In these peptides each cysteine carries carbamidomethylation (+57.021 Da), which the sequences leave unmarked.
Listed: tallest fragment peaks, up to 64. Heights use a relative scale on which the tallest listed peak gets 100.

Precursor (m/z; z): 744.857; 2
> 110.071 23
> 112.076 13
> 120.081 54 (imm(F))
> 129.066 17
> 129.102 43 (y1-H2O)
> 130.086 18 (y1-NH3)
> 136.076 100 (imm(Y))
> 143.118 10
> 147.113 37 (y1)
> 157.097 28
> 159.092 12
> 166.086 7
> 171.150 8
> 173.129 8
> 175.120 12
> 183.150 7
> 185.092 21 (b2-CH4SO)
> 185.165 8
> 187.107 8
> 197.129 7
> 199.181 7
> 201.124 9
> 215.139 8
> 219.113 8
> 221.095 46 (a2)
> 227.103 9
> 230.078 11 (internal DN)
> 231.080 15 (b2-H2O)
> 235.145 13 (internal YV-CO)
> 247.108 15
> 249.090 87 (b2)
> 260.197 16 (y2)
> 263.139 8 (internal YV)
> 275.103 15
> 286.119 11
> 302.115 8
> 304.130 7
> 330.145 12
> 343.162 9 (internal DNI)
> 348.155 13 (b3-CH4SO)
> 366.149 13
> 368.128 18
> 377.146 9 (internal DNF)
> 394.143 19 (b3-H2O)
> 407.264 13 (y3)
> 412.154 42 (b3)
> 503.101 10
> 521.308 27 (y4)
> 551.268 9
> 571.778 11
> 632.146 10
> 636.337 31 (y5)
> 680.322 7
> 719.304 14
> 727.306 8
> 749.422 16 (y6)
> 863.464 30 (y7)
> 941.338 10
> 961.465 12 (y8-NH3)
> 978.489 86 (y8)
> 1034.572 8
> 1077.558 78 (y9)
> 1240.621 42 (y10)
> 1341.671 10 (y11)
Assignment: M[Oxidation]TYVDNIDNFLK
Confidence: 0.99
Mods: oxidation on M1; Matched intensity: 70%; Bonds covered: 11 of 11; Species: Bos taurus; Precursor neutral mass: 1487.699 Da; Peptide ends: one end was not made by the enzyme; Stretches of unproven order: none

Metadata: The material is from Bos taurus. Experimental condition: material: rod outer segment membranes. Protease for the digest: trypsin. Instrument: Orbitrap Exploris 480; fragmentation: HCD.